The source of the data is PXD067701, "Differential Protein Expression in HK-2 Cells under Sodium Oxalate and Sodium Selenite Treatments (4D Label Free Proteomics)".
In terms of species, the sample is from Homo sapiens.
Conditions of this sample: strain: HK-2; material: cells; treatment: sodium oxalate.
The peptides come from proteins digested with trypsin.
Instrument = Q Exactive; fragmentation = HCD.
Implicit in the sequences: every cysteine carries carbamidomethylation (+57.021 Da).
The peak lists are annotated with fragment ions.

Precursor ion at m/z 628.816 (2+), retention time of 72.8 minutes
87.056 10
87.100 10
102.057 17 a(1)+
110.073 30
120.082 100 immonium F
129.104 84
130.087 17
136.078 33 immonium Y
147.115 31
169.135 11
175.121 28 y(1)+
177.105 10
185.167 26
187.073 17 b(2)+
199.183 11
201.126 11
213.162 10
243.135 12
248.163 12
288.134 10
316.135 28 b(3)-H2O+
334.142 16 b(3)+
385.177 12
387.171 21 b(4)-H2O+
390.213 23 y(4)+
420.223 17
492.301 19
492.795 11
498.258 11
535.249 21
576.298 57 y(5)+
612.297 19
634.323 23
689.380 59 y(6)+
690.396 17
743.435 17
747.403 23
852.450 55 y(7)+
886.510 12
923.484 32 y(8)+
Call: EGFAYLWSGAR (99%)
Elemental formula: C59H81N15O16
Monoisotopic mass: 1255.5986 Da
Backbone bonds with an ion: 7 of 10
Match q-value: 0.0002
From protein: Heterogeneous nuclear ribonucleoprotein U-like protein 1 (HNRNPUL1, Q9BUJ2)
Protein positions: 237-247
Protein's organism: Homo sapiens
Observed mass: 1255.617 Da
Termini: one end was not made by the enzyme